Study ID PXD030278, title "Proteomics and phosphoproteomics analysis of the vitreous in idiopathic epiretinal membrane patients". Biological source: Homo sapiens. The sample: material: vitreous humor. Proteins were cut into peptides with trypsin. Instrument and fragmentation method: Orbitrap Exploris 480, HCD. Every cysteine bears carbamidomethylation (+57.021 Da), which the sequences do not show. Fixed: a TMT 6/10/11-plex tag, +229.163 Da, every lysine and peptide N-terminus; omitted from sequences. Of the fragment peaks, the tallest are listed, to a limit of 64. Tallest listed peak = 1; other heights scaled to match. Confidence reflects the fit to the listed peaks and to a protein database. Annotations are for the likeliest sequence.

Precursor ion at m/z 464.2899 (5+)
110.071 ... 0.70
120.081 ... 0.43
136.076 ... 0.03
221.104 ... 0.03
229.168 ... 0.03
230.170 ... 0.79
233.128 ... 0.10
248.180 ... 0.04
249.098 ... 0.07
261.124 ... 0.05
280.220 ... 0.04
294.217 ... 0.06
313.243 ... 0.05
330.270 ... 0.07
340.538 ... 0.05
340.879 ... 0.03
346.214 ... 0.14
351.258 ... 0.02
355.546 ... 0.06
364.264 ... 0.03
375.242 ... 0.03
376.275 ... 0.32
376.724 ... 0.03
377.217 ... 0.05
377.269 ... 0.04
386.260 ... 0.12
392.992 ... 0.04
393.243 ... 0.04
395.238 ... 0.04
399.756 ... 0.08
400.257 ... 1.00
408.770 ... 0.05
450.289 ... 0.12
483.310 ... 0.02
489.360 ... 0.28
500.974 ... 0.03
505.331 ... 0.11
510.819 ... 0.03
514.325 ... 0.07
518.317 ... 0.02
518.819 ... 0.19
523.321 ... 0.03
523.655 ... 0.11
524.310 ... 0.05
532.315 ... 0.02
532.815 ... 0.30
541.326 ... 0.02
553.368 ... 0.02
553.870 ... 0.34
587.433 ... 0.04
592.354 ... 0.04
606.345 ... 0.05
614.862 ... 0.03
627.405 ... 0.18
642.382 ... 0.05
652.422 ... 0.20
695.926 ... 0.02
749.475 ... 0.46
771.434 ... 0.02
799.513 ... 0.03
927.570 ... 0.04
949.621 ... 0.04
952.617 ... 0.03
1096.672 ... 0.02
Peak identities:
y1	376.275
y2	489.360
y3	652.422
y4	749.475
y4^2	375.242
y5^2	553.870
y6^2	627.405
y7^2	695.926
b1	587.433
b1^2	294.217
b3	799.513
b3^2	400.257
b4	927.570
b5^2	532.815
b5^3	355.546
b6^2	606.345
b7^3	523.655
internal PY-CO	233.128
internal PY	261.124
internal FK	505.331
immonium H	110.071
immonium F	120.081
immonium Y	136.076
tag ion	230.170
Best hit: KPDQHFKPYLK
Estimated confidence: very high
Precursor error: +0.1 ppm; Share of listed intensity explained: 75%; Bonds covered: 9 of 10; Organism: Homo sapiens; Neutral mass: 2316.413 Da